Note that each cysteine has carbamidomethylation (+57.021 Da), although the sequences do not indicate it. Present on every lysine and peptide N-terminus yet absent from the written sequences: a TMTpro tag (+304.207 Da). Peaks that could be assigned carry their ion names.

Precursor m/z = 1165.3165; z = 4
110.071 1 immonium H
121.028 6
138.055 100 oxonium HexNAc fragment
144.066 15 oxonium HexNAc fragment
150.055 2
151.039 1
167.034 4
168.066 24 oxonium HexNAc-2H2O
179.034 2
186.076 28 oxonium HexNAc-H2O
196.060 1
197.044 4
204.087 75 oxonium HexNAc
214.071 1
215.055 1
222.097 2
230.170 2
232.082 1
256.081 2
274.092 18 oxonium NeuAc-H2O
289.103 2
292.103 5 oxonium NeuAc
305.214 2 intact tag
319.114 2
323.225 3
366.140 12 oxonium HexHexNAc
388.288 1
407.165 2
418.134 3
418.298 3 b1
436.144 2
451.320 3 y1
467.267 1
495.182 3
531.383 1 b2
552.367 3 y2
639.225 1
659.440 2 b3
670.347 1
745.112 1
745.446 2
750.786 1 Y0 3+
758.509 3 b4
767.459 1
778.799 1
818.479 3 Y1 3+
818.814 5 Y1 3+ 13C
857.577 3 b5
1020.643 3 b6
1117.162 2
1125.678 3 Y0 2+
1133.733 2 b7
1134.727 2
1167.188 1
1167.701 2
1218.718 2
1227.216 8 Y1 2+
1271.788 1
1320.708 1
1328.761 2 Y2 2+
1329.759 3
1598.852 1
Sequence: LLQVVYLHSNNITK plus an N-glycan near 2408 Da; its composition is open
Assignment confidence: probable
Observed mass: 4657.237 Da

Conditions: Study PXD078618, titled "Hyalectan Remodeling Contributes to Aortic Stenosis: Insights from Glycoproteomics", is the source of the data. This one is from Homo sapiens. Guanidine HCl extracts of valve leaflets; reduction, alkylation, trypsin/LysC digestion, C18 cleanup, TMTpro 16plex labelling, HILIC-Z glycopeptide enrichment into 16 fractions; nanoLC C18 on Orbitrap Ascend with HCD-alt-EThcD. Sample details: material: aortic valve leaflet; extract: guanidine HCl extract, glycopeptide enriched (HILIC-Z); multiplexed groups: control valve, noncalcified and calcified regions of diseased valve, pooled reference. Protease used: trypsin. Instrument used: Orbitrap Ascend. Fragmentation used: HCD.